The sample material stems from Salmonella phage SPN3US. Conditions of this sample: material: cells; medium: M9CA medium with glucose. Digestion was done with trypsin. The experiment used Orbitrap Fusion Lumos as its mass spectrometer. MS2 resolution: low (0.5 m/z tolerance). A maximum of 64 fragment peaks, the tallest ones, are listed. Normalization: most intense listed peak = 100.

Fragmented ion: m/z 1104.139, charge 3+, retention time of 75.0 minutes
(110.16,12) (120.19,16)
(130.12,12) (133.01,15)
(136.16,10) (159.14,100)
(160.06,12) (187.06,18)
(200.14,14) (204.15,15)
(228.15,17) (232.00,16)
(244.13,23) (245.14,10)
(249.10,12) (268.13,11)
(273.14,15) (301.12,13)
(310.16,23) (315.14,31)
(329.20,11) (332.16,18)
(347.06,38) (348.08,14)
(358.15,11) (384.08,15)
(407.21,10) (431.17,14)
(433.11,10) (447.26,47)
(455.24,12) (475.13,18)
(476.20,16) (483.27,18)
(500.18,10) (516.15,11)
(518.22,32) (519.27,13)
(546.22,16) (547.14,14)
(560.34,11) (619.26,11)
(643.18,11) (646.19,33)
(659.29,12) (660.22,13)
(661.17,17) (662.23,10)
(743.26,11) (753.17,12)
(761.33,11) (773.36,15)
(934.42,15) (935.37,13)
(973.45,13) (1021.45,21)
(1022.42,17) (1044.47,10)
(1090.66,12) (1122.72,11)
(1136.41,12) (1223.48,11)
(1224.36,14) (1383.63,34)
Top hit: AGWC(+57.02)ADYNEPTSFLNTM(+15.99)LSDSSNNTAHYK
Confidence: 0.90
PTMs: carbamidomethylation on C4 and oxidation on M17
Calculated monoisotopic mass: 3309.3979 Da
Intensity explained: 40%
Backbone bonds with an ion: 12 of 28
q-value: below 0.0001
Neutral mass: 3309.395 Da
Order not shown by the fragments: A1-W3, Y7-E9, P10-L18, S19-D20, S22-N24, Y28-K29
Fragment ions: 110.16 H immonium, 120.19 F immonium, 136.16 Y immonium, 159.14 W immonium, 310.16 y2, 315.14 b3, 447.26 y3, 475.13 b4, 518.22 y4, 519.27 y4 13C, 546.22 b5, 619.26 y5, 643.18 b6-H2O, 661.17 b6, 934.42 y8, 1021.45 y9, 1022.42 y9 13C, 1044.47 b18^2, 1122.72 y20^2, 1223.48 y11